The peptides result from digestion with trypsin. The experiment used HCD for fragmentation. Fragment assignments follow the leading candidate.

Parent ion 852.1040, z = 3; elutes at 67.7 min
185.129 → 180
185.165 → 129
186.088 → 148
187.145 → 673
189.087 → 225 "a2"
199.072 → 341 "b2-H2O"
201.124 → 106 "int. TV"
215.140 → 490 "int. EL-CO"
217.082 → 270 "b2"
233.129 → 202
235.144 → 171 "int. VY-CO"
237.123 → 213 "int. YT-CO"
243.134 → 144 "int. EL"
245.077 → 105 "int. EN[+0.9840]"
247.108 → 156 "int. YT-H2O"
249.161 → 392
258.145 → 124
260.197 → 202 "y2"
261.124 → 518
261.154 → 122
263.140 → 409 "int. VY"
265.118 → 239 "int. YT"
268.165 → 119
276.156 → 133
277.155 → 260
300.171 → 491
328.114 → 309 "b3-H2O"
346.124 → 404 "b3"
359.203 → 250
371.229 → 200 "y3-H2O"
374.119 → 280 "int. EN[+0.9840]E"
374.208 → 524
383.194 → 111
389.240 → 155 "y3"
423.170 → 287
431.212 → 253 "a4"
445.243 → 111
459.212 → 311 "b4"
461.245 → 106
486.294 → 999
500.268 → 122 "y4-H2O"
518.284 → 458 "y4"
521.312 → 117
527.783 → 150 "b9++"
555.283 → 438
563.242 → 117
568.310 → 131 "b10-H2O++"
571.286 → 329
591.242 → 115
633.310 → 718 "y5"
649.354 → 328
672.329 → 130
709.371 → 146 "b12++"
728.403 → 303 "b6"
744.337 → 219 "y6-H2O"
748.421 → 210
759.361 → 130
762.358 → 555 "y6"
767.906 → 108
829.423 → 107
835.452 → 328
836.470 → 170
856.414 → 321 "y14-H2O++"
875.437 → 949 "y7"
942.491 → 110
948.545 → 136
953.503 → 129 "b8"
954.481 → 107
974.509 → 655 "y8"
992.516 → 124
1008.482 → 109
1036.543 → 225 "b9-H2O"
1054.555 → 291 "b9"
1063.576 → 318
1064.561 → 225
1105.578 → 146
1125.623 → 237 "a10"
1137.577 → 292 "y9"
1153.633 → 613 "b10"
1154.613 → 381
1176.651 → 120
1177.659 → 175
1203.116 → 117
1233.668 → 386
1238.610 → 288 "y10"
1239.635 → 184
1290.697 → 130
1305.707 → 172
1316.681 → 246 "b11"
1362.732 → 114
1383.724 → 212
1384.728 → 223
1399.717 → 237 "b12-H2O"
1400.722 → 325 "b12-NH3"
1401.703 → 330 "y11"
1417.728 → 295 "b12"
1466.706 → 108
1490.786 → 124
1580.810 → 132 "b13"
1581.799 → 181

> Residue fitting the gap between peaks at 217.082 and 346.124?
Observed difference: 129.042. Matching residue: glutamate (E). Residue mass: 129.043.

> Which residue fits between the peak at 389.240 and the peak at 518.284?
Measured gap 129.044 versus residue mass 129.043: a match to glutamate (E).

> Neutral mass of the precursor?
Using (m/z − 1.00728) × 3, the mass is 2553.290 Da.

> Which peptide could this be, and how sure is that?
* DTELIRPQTVYTYVLEN[+0.9840]EELK 99%

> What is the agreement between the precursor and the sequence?
Theory gives m/z 852.1023; the error is then +2.0 ppm.

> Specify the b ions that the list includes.
b2, b3, b4, b6, b8, b9, b10, b11, b12 and b13.

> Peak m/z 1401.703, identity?
m/z 1401.703 is labelled y11, which refers to the last 11 residues (YTYVLENEELK), charge 1+.